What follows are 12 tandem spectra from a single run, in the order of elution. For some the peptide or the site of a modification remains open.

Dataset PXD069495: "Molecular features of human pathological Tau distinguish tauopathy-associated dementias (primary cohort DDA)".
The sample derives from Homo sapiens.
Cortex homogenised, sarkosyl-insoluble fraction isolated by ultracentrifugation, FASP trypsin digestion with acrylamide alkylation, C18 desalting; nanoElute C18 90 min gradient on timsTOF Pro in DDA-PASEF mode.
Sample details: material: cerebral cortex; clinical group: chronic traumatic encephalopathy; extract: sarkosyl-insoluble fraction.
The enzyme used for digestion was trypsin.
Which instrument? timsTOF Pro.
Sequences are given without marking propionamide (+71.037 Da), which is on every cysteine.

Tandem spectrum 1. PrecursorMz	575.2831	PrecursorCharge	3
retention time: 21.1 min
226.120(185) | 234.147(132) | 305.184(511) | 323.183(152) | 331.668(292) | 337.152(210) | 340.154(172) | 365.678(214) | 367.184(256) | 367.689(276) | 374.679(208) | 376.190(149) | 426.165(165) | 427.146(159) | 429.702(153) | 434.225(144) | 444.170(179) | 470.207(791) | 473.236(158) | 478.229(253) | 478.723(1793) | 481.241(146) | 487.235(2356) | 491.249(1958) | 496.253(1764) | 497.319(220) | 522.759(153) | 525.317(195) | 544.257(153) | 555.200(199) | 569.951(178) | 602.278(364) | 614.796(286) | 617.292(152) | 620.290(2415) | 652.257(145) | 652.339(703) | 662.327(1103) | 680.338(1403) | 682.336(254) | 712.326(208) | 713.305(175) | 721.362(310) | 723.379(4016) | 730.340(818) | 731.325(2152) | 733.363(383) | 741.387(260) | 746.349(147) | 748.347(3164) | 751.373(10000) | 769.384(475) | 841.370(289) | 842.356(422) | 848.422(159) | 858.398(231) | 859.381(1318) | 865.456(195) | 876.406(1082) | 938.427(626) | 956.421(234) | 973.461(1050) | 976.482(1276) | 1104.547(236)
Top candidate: [Glu->pyro-Glu]-EDLRPSAPQQEGEASK
Estimated confidence: leaning
Ion assignments: 234.15: y2 | 305.18: y3 | 434.23: y4 | 491.25: y5 | 620.29: y6 | 748.35: y7 | 374.68: y7^2 | 876.41: y8 | 973.46: y9 | 487.24: y9^2 | 522.76: y10^2 | 614.80: y12^2 | 340.15: b3 | 496.25: b4 | 680.34: b6 | 751.37: b7 | 376.19: b7^2 | 848.42: b8 | 976.48: b9 | 1104.55: b10 | 617.29: b11^2 | 473.24: y5-H2O | 602.28: y6-H2O | 730.34: y7-H2O | 731.33: y7-NH3 | 365.68: y7-H2O^2 | 858.40: y8-H2O | 859.38: y8-NH3 | 429.70: y8-H2O^2 | 956.42: y9-NH3 | 478.23: y9-H2O^2 | 478.72: y9-NH3^2 | 662.33: b6-H2O | 331.67: b6-H2O^2 | 733.36: b7-H2O | 367.18: b7-H2O^2 | 544.26: b10-NH3^2 | 652.34: a6 | 723.38: a7 | 226.12: internal PQ | 481.24: internal PSAPQ

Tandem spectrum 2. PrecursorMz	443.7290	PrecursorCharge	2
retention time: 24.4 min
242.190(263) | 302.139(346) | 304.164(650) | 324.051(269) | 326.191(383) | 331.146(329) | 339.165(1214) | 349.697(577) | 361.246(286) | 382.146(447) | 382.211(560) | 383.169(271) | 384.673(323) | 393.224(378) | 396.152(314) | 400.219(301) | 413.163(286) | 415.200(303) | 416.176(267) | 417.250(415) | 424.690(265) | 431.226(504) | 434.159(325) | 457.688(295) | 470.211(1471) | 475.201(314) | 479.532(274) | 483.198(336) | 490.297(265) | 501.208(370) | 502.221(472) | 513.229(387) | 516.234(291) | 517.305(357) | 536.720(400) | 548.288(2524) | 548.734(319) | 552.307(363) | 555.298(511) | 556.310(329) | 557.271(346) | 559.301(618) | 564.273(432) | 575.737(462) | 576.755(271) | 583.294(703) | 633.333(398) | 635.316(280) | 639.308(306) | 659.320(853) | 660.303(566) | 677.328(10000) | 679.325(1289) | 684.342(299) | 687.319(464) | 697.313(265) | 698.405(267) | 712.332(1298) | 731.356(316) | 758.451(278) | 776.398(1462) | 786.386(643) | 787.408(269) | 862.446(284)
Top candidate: no peptide assigned

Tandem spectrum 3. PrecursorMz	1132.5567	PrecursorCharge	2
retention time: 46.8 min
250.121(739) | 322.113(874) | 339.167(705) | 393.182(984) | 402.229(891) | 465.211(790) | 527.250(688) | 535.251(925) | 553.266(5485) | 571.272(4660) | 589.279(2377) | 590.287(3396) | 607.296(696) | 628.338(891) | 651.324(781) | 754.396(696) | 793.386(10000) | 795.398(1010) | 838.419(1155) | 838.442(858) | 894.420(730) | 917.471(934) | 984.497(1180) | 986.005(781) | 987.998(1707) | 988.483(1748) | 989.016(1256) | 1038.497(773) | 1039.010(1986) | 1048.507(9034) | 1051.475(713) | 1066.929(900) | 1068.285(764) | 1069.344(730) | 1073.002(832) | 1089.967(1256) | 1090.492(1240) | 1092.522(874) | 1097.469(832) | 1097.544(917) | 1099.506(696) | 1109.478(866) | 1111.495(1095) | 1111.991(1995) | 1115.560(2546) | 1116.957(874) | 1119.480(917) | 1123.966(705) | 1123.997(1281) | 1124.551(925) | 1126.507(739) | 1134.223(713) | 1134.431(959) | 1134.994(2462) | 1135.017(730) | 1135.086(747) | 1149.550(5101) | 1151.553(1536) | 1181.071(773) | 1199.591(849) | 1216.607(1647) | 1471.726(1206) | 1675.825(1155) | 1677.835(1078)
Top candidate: TSTPTTPGSTAITPGTPPSYSSR
Estimated confidence: fairly confident
Modifications: none
Elemental formula: C96H154N26O37
Calculated monoisotopic mass: 2263.0968 Da
Matched intensity: 42%
Cleavages seen: 6 of 22
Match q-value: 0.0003
Order taken from the database: T1-T3, P4-T6, P7-I12, P14-G15, P17-R23
Ion assignments: 793.39: y7 | 894.42: y8 | 1048.51: y10 | 1149.55: y11 | 1675.83: y17 | 838.42: y17^2 | 988.00: y20^2 | 589.28: b6 | 1115.56: b12 | 1216.61: b13 | 1471.73: b16 | 571.27: b6-H2O | 1097.54: b12-H2O

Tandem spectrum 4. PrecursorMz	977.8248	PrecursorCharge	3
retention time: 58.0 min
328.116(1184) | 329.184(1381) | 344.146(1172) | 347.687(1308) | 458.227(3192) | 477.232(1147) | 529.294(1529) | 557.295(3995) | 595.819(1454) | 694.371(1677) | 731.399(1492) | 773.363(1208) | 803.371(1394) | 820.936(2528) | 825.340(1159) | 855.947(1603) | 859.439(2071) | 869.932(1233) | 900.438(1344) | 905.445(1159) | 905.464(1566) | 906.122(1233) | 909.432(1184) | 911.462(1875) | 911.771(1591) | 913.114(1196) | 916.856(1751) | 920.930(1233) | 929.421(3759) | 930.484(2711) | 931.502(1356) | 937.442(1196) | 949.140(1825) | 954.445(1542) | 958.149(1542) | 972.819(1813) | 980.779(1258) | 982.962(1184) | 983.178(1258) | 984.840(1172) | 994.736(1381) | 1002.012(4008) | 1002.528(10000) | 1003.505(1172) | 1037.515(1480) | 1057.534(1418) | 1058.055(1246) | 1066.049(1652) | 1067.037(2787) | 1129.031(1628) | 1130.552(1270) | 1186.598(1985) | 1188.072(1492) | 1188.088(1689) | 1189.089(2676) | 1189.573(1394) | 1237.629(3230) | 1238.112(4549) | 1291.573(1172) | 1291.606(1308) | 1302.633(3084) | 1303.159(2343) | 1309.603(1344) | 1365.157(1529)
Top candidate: SLQEVDEQPQHPLHVTYAGAAVDELGK
Estimated confidence: fairly confident
Modifications: none
Elemental formula: C128H199N35O44
Calculated monoisotopic mass: 2930.4410 Da
Matched intensity: 30%
Cleavages seen: 10 of 26
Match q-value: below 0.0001
Order taken from the database: S1-Q3, P9-H11, P12-Y17, G19-A20, A21-K27
Ion assignments: 731.40: y7 | 859.44: y9 | 930.48: y10 | 820.94: y16^2 | 1002.01: y19^2 | 1066.05: y20^2 | 1130.55: y21^2 | 1188.09: y22^2 | 1237.63: y23^2 | 329.18: b3 | 458.23: b4 | 557.30: b5 | 929.42: b8 | 1291.61: b11 | 1057.53: y20-NH3^2 | 344.15: internal EVD

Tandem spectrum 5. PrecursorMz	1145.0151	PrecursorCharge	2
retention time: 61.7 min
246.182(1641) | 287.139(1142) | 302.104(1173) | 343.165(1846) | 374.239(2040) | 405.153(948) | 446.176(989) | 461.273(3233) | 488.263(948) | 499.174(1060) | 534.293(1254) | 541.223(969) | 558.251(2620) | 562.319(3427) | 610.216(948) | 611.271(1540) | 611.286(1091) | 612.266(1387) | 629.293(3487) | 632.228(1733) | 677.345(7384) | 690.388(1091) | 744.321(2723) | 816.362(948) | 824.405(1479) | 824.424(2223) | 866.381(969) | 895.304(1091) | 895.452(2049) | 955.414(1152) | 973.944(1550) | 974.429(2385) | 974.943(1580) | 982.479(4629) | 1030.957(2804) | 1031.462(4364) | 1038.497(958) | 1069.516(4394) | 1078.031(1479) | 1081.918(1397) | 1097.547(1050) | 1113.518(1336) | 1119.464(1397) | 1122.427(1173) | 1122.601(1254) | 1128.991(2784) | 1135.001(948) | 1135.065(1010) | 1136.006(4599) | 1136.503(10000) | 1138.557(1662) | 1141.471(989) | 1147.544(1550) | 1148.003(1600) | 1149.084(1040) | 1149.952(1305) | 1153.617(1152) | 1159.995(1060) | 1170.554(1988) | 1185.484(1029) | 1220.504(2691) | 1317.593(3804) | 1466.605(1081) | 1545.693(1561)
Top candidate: DLNSQADS[Formyl]LM[Oxidation]TSSAFDTSQVK
Estimated confidence: fairly confident
Modifications: formylation on S8 and oxidation on M10
Elemental formula: C93H149N25O40S
Calculated monoisotopic mass: 2288.0114 Da
Matched intensity: 64%
Cleavages seen: 16 of 20
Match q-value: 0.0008
Order taken from the database: D1-L2, S4-Q5, S8-L9, V20-K21
Ion assignments: 246.18: y2 | 374.24: y3 | 461.27: y4 | 562.32: y5 | 677.35: y6 | 824.42: y7 | 895.45: y8 | 982.48: y9 | 1069.52: y10 | 1170.55: y11 | 1317.59: y12 | 1545.69: y14 | 866.38: y16^2 | 973.94: y18^2 | 1030.96: y19^2 | 343.17: b3 | 558.25: b5 | 629.29: b6 | 744.32: b7 | 1119.46: b10 | 1220.50: b11 | 541.22: b5-NH3 | 611.27: b6-H2O | 612.27: b6-NH3 | 955.41: b9-NH3 | 1136.01: prec-H2O^2 | 1136.50: prec-NH3^2 | 1031.46: y19^2 iso1

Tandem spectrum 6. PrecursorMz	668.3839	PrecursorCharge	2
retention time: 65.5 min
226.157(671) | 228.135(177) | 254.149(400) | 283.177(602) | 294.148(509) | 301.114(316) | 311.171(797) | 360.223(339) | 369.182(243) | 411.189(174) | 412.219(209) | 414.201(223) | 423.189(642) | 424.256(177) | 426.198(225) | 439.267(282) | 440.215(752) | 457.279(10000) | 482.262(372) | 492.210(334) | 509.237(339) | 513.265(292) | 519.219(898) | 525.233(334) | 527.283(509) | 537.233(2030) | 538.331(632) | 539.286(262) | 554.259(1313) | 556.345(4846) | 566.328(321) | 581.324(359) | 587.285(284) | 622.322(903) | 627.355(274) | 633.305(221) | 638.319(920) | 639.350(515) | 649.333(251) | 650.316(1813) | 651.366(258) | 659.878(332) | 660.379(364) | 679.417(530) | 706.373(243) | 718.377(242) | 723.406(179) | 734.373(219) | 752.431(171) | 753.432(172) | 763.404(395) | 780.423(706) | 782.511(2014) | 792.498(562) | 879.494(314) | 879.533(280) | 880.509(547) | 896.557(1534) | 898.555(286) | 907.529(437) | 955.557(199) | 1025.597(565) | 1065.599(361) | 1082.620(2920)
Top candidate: [Delta:H(2)C(2)]-QIGDNLIVPGGVK
Estimated confidence: tentative
Ion assignments: 360.22: y4 | 457.28: y5 | 556.35: y6 | 782.51: y8 | 896.56: y9 | 440.22: b4 | 554.26: b5 | 780.42: b7 | 879.49: b8 | 879.53: y9-NH3 | 423.19: b4-NH3 | 537.23: b5-NH3 | 649.33: b6-H2O | 650.32: b6-NH3 | 763.40: b7-NH3 | 412.22: a4 | 752.43: a7 | 659.88: prec-NH3^2 | 228.14: internal NL | 254.15: internal VPG | 311.17: internal VPGG | 660.38: prec-NH3^2 iso1

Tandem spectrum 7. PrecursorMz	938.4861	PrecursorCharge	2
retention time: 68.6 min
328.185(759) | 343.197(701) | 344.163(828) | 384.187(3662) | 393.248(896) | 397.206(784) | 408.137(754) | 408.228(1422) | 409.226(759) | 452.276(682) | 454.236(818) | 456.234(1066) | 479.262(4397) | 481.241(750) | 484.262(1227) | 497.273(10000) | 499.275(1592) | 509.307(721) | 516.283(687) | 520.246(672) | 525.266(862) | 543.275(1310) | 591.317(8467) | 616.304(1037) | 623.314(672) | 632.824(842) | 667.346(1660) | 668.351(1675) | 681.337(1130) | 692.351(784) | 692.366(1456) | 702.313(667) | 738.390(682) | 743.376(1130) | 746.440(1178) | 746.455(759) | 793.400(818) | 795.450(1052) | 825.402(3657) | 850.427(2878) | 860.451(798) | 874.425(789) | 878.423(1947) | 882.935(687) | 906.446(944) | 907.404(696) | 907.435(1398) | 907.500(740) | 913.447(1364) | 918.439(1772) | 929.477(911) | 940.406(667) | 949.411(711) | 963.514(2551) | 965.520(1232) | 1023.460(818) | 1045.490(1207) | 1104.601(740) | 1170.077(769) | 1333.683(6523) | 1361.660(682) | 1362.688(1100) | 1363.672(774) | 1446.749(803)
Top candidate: [Formyl]-GATATLPCVLGTTPPSYK
Estimated confidence: tentative
Ion assignments: 397.21: y3 | 591.32: y5 | 692.37: y6 | 793.40: y7 | 850.43: y8 | 963.51: y9 | 1333.68: y12 | 667.35: y12^2 | 1446.75: y13 | 860.45: y16^2 | 543.28: b6 | 913.45: b9 | 525.27: b6-H2O | 929.48: prec-H2O^2 | 484.26: internal LPCV

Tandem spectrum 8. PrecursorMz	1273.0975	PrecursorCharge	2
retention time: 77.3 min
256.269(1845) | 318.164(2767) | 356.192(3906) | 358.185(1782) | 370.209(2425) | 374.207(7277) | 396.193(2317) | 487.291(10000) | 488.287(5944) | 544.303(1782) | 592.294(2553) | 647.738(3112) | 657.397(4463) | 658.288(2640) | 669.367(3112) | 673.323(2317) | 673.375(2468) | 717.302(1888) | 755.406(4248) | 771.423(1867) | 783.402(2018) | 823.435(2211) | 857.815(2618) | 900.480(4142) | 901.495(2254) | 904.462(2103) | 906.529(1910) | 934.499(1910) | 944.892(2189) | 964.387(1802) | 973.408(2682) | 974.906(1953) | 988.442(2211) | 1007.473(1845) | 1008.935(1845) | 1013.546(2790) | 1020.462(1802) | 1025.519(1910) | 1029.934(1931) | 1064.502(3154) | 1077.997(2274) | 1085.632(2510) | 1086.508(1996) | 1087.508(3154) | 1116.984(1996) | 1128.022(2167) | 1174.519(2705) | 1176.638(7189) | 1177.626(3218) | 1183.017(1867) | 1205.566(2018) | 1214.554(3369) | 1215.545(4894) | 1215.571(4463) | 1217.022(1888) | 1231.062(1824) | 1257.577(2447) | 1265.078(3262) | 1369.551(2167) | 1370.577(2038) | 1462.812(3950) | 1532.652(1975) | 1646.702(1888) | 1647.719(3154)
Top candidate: VVNDDCTHEADVYIENGIIQQV
Estimated confidence: fairly confident
Modifications: only the fixed ones
Elemental formula: C108H169N29O40S
Calculated monoisotopic mass: 2544.1802 Da
Matched intensity: 34%
Cleavages seen: 9 of 21
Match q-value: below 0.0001
Order taken from the database: V1-V12
Ion assignments: 374.21: y3 | 487.29: y4 | 657.40: y6 | 771.42: y7 | 900.48: y8 | 1013.55: y9 | 1176.64: y10 | 1369.55: b12 | 1532.65: b13 | 944.89: b16^2 | 973.41: b17^2 | 1086.51: b19^2 | 1214.55: b21^2 | 356.19: y3-H2O | 1078.00: b19-NH3^2 | 1205.57: b21-H2O^2 | 370.21: internal IQQ

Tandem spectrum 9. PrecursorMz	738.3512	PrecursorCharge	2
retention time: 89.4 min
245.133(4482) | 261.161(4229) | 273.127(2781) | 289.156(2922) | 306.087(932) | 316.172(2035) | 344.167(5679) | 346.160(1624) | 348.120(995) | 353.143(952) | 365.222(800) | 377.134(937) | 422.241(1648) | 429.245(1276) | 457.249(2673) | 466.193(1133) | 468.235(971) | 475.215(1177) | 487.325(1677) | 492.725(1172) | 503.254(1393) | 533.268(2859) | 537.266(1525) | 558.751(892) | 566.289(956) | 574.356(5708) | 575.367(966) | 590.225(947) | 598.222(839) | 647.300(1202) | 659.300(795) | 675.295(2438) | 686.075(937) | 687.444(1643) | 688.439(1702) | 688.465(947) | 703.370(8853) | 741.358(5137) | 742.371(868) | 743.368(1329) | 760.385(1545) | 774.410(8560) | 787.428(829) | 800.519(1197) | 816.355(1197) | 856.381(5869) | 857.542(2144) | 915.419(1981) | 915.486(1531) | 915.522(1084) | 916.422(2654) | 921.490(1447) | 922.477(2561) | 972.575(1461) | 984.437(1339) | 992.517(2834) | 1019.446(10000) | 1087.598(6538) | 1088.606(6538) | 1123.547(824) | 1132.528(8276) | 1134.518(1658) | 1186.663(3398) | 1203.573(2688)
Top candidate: [Formyl]-MLAIYDGFDGFAK
Estimated confidence: fairly confident
Modifications: formylation on the N-terminus
Elemental formula: C69H98N14O20S
Calculated monoisotopic mass: 1474.6803 Da
Matched intensity: 33%
Cleavages seen: 8 of 12
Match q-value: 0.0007
Order taken from the database: M1-L2, G7-F8, F11-K13
Ion assignments: 365.22: y3 | 422.24: y4 | 537.27: y5 | 741.36: y7 | 856.38: y8 | 1019.45: y9 | 1132.53: y10 | 1203.57: y11 | 273.13: b2 | 344.17: b3 | 457.25: b4 | 245.13: a2 | 316.17: a3

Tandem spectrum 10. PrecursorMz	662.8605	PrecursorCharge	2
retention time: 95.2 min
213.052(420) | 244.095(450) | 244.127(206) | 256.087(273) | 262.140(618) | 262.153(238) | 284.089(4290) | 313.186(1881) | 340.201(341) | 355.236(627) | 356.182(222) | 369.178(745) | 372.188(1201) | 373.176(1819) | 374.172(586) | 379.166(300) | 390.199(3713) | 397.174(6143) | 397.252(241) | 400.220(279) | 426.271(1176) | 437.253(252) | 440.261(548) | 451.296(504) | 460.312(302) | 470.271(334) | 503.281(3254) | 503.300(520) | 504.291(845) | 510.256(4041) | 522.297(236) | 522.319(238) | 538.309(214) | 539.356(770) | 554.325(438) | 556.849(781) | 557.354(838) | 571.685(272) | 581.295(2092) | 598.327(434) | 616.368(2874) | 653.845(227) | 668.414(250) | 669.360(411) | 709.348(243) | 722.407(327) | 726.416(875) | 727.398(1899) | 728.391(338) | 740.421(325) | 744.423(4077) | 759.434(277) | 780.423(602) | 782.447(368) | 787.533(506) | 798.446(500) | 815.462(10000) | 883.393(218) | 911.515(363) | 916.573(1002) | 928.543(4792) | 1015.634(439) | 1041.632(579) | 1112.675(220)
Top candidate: DN[Ammonia-loss]ALLAQLIQDK
Estimated confidence: leaning
Ion assignments: 262.14: y2 | 390.20: y3 | 503.28: y4 | 616.37: y5 | 744.42: y6 | 815.46: y7 | 928.54: y8 | 1041.63: y9 | 1112.68: y10 | 213.05: b2 | 284.09: b3 | 397.17: b4 | 510.26: b5 | 581.30: b6 | 709.35: b7 | 244.13: y2-H2O | 372.19: y3-H2O | 373.18: y3-NH3 | 726.42: y6-H2O | 727.40: y6-NH3 | 798.45: y7-NH3 | 911.52: y8-NH3 | 379.17: b4-H2O | 369.18: a4 | 653.85: prec-H2O^2 | 244.10: internal QD | 313.19: internal LAQ | 355.24: internal QLI | 426.27: internal LLAQ

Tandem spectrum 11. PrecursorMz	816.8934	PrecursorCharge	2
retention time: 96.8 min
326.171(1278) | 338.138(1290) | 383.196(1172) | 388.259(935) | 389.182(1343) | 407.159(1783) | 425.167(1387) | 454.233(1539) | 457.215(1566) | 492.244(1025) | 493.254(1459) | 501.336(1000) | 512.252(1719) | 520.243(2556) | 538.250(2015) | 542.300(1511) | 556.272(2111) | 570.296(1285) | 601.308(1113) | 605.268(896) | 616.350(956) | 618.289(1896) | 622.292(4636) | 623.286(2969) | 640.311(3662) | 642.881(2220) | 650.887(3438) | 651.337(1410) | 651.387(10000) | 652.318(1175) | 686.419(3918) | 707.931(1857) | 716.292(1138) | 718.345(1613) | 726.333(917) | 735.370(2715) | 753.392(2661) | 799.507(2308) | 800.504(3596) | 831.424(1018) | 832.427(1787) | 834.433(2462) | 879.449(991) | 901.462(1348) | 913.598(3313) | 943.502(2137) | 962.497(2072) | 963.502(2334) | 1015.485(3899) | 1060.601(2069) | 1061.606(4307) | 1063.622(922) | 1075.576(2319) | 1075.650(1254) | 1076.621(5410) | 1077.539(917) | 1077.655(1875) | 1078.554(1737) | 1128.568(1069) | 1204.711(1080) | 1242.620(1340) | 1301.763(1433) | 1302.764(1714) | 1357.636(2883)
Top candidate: FQDNLDFIQW[Dioxidation]FK
Estimated confidence: tentative
Ion assignments: 512.25: y3 | 640.31: y4 | 753.39: y5 | 1015.49: y7 | 1128.57: y8 | 1242.62: y9 | 1357.64: y10 | 618.29: b5 | 623.29: y4-NH3 | 556.27: y8-NH3^2 | 716.29: b6-NH3

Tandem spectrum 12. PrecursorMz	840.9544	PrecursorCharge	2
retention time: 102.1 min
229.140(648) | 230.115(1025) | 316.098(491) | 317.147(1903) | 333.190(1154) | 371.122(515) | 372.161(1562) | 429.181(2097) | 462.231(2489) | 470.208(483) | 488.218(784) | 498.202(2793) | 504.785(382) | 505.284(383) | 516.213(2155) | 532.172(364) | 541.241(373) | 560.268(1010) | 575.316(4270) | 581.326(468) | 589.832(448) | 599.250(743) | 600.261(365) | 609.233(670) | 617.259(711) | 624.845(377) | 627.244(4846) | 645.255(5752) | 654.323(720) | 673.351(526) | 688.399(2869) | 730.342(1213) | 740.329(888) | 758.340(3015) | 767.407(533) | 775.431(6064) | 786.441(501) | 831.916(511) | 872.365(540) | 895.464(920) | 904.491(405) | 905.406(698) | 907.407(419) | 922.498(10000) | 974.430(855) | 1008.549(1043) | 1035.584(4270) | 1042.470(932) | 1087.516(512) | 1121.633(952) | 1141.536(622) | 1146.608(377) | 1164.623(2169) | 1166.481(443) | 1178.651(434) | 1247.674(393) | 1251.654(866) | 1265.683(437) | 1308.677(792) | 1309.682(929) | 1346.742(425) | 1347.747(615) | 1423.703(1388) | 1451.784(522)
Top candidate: WPQELLQLLGSVSPN
Estimated confidence: fairly confident
Modifications: none
Elemental formula: C77H121N19O23
Calculated monoisotopic mass: 1679.8883 Da
Matched intensity: 14%
Cleavages seen: 10 of 14
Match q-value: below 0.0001
Order taken from the database: W1-E4, P14-N15
Ion assignments: 230.12: y2 | 317.15: y3 | 560.27: y6 | 673.35: y7 | 786.44: y8 | 541.24: b4 | 654.32: b5 | 767.41: b6 | 895.46: b7 | 1008.55: b8 | 1121.63: b9 | 1178.65: b10 | 1265.68: b11 | 1451.78: b13 | 1247.67: b11-H2O | 1346.74: b12-H2O | 1347.75: b12-NH3